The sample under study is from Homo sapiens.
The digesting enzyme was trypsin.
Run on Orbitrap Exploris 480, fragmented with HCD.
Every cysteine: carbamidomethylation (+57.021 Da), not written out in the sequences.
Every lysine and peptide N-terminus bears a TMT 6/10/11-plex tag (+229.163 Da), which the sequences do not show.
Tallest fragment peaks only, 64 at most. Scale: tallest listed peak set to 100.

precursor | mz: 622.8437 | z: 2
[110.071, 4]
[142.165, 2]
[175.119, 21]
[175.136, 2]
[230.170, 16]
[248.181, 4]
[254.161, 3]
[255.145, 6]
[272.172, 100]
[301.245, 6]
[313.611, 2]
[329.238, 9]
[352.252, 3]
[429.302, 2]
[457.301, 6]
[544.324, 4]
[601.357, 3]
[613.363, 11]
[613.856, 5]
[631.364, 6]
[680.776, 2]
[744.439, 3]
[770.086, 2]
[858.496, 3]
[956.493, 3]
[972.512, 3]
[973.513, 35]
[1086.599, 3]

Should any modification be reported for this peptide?
No, none to report.

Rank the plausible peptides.
VQSSLNDPR
Posterior probability: 0.99

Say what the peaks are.
175.119 y1 | 230.170 intact tag | 254.161 y2-H2O | 255.145 y2-NH3 | 272.172 y2 | 301.245 a1 | 329.238 b1 | 429.302 a2 | 457.301 b2 | 544.324 b3 | 631.364 b4 | 744.439 b5 | 858.496 b6 | 956.493 b7-NH3 | 973.513 b7